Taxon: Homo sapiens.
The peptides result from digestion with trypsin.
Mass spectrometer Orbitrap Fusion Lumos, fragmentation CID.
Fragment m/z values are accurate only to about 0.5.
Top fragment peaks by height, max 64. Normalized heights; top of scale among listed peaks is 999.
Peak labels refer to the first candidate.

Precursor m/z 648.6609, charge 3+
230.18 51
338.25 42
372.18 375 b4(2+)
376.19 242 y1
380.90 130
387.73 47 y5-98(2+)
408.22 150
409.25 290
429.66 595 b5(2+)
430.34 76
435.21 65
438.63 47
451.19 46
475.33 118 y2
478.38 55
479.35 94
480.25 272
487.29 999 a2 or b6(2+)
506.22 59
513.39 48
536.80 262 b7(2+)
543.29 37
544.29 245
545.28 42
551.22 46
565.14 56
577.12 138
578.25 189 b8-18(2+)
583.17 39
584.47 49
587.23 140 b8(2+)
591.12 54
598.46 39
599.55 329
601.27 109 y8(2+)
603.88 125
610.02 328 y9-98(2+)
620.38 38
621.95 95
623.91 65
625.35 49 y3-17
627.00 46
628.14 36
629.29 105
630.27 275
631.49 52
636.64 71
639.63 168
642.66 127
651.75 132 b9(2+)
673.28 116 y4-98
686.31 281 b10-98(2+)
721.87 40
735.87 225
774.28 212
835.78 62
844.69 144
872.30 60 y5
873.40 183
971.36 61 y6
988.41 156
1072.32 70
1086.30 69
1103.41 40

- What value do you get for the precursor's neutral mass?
  Result 1942.961 Da; calc: (m/z − 1.00728) × 3.

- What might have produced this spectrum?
  (+229.16)-RELDDDVTES(+79.97)VK(+229.16), probability 98%

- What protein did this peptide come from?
  Sodium-dependent neutral amino acid transporter B(0)AT2 (SLC6A15, Q9H2J7), residues 10 to 21.